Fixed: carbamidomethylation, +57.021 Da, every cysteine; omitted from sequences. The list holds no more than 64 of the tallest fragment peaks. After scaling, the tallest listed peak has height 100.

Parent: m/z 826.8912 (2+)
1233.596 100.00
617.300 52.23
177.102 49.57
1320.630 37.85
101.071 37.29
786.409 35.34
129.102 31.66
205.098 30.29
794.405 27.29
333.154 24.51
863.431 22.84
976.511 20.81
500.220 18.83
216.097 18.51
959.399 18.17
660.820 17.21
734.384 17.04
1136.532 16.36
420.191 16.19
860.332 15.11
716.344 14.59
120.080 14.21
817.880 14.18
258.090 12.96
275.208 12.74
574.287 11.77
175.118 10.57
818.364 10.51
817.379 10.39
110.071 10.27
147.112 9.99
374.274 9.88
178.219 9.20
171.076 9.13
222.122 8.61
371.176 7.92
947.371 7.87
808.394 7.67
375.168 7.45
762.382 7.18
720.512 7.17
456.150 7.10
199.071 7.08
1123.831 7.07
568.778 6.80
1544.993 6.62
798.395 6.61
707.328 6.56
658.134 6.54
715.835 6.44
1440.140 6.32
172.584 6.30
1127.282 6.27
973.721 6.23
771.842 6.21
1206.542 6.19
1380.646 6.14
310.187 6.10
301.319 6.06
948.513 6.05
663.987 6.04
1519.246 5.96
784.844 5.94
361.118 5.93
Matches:
1. GFQSPCLECAEVKK (0.99)
Chemical formula: C70H113N19O23S2
Monoisotopic mass: 1651.7698 Da
Explained intensity: 67%
Backbone bonds with an ion: 11 of 13
Neutral mass: 1651.768 Da
Stretches of unproven order: C9-E11
Peak labels:
| m/z | ion |
|---|---|
| 147.112 | y1 |
| 275.208 | y2 |
| 374.274 | y3 |
| 734.384 | y6 |
| 863.431 | y7 |
| 976.511 | y8 |
| 1136.532 | y9 |
| 568.778 | y9++ |
| 1233.596 | y10 |
| 617.300 | y10++ |
| 1320.630 | y11 |
| 660.820 | y11++ |
| 798.395 | y13++ |
| 205.098 | b2 |
| 333.154 | b3 |
| 420.191 | b4 |
| 129.102 | y1-H2O |
| 715.835 | y12-H2O++ |
| 716.344 | y12-NH3++ |
| 500.220 | b5-NH3 |
| 177.102 | a2 |
| 817.880 | parent-H2O++ |
| 818.364 | parent-NH3++ |
| 216.097 | int. QS |
| 258.090 | int. PC |
| 361.118 | int. ECA |
| 371.176 | int. PCL |
| 101.071 | imm. Q |
| 120.080 | imm. F |

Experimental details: The sample: run type: standard. Peptides were fragmented with HCD. Sample: chemically synthesised peptides.